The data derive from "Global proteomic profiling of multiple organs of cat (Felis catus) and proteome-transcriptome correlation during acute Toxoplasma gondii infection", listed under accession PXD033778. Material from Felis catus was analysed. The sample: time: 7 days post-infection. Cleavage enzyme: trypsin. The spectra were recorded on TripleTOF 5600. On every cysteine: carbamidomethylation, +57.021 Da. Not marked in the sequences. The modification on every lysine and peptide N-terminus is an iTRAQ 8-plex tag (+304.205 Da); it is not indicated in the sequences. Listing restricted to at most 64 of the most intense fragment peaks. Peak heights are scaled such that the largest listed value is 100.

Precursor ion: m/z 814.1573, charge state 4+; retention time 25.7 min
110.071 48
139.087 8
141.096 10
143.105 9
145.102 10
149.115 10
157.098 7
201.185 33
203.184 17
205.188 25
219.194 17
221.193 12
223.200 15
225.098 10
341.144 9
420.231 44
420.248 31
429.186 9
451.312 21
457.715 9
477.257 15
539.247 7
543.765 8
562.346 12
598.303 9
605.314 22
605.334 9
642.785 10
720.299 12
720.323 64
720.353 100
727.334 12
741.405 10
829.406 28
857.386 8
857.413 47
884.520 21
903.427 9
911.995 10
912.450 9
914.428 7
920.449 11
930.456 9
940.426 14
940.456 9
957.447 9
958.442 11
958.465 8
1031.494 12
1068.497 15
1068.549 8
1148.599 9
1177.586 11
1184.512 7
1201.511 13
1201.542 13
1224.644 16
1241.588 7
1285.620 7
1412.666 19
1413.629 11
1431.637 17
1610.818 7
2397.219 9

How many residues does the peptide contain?
Length: 24 residues.

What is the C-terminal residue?
Lysine, symbol K.

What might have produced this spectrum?
DGQDHTQDTELVETRPAGDGTFQK
Probability: 0.99

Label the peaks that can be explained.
{"b_4": 720.35, "imm. H": 110.07, "b_5": 857.41, "a_5": 829.41, "b_3": 605.31, "y_5": 884.52, "y_1": 451.31, "b_10": 1431.64, "y_9": 1224.64, "b_2": 477.26, "b_7-H2O": 1068.50, "b_8": 1201.54, "y_2-NH3": 562.35, "b_6": 958.44, "b_10-H2O": 1413.63, "b_9-H2O++": 642.79, "y_14++": 912.00, "y_11++": 741.41, "internal-PAGD": 341.14, "y_19": 2397.22, "a_6": 930.46, "b_6-H2O": 940.46, "y_18++": 1148.60, "b_7++": 543.77, "y_12": 1610.82, "b_8-NH3": 1184.51}

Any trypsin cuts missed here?
Zero missed sites.

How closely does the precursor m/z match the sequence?
Referenced to the computed m/z of 814.1600, the error is -3.3 ppm.

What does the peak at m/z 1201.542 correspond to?
The peak at m/z 1201.542 comes from b_8, that is, the first 8 residues (DGQDHTQD), charge 1+.